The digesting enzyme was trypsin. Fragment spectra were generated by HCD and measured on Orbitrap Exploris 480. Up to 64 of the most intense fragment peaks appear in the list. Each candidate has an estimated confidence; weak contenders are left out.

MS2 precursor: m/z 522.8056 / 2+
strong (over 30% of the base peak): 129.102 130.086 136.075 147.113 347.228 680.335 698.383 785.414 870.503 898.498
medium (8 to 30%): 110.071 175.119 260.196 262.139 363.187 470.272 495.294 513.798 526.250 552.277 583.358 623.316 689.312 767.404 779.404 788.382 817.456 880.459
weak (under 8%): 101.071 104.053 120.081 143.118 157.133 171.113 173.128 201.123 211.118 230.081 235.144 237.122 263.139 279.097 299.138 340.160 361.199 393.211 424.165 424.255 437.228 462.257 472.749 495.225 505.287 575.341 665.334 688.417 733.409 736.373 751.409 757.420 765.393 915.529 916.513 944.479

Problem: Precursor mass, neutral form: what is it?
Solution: By the relation M = (m/z − 1.00728) × 2, M is 1043.597 Da.

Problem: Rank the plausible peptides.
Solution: AREIIDSLK 0.99

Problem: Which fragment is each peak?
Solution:
y1 147.113
y2 260.196
y3 347.228
y4 462.257
y5 575.341
y6 688.417
b4 470.272
b5 583.358
b6 698.383
b7 785.414
b7++ 393.211
b8 898.498
y1-H2O 129.102
y1-NH3 130.086
b2-NH3 211.118
b3-NH3 340.160
b7-H2O 767.404
a7 757.420
a8 870.503
precursor-H2O++ 513.798
int(SL-CO) 173.128
int(SL) 201.123

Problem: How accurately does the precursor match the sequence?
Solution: Compared with the calculated m/z (522.8060), the error amounts to -0.8 ppm.

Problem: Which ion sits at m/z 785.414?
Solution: The signal at m/z 785.414 is annotated b7: the first 7 residues (AREIIDS), charge 1+.